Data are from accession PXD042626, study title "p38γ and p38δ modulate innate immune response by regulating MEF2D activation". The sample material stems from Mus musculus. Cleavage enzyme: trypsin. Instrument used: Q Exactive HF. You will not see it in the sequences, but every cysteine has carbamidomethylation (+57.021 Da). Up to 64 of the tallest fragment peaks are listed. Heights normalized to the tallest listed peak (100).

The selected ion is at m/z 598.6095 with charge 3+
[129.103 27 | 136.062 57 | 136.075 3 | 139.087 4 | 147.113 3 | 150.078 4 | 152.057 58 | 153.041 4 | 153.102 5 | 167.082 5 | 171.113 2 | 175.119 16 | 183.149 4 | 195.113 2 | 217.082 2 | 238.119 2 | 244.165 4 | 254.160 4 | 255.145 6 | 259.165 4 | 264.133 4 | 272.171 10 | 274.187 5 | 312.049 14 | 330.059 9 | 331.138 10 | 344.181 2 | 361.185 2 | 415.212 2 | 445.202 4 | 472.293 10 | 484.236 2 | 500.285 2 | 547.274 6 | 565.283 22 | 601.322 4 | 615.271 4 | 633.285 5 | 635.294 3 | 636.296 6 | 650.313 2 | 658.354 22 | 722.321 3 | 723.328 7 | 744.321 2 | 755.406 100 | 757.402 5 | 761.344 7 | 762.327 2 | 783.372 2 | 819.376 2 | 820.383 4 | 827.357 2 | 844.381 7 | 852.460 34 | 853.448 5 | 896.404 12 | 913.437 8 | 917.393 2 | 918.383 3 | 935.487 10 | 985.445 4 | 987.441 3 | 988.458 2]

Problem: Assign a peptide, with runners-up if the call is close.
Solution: KSNDTSQT(ph)PPGETVPR
Chance of being right: 0.99

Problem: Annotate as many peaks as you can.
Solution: y7 (755.406) | y8 (852.460) | y6 (658.354) | y1 (175.119) | y4 (472.293) | y2 (272.171) | b7 (761.344) | b8-H3PO4 (844.381) | y2-NH3 (255.145) | b6 (633.285) | b4 (445.202) | y2-H2O (254.160) | b6-H2O (615.271) | b7-NH3 (744.321) | internal DT (217.082) | internal PP (195.113)

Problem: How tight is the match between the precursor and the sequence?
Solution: The calculated m/z equals 598.6070; accordingly, the error equals +4.1 ppm.